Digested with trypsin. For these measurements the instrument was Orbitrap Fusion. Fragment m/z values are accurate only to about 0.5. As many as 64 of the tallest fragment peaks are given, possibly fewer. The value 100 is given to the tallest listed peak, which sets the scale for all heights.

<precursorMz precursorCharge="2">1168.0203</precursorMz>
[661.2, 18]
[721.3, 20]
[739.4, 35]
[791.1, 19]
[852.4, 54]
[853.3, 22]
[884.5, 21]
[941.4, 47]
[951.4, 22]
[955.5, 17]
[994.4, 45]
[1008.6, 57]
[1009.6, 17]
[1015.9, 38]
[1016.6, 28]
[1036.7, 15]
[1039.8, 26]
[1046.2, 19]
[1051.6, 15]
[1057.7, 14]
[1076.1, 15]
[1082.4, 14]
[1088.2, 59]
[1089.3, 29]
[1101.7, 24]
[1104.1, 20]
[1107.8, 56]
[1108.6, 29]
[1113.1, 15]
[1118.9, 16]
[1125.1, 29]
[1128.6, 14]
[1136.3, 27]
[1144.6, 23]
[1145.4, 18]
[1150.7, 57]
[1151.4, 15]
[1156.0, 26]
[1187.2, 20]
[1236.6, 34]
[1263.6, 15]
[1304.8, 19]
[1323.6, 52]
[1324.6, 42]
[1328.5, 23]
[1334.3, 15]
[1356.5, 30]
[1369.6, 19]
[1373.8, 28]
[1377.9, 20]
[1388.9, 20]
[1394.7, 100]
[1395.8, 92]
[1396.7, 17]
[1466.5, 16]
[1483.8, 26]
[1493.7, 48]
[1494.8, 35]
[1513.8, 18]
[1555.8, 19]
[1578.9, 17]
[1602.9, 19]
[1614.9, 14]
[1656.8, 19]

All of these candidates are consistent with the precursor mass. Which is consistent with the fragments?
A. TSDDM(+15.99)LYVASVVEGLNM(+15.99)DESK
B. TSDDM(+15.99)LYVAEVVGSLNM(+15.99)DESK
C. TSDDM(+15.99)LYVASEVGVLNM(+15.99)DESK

Chosen: C (TSDDM(+15.99)LYVASEVGVLNM(+15.99)DESK).

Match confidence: confident, 99%
Annotation: 1394.7: y13 | 1395.8: y13 iso1 | 1008.6: y9 | 852.4: y7 | 1323.6: y12 | 1493.7: y14 | 941.4: b8 | 994.4: b9-H2O | 1324.6: y12 iso1 | 739.4: y6 | 1494.8: y14 iso1 | 1236.6: y11 | 1016.6: y18 2+ | 1483.8: b14 | 951.4: y8 | 853.3: y7 iso1 | 721.3: y6-H2O | 1656.8: y15 | 661.2: b6-H2O | 1009.6: y9 iso1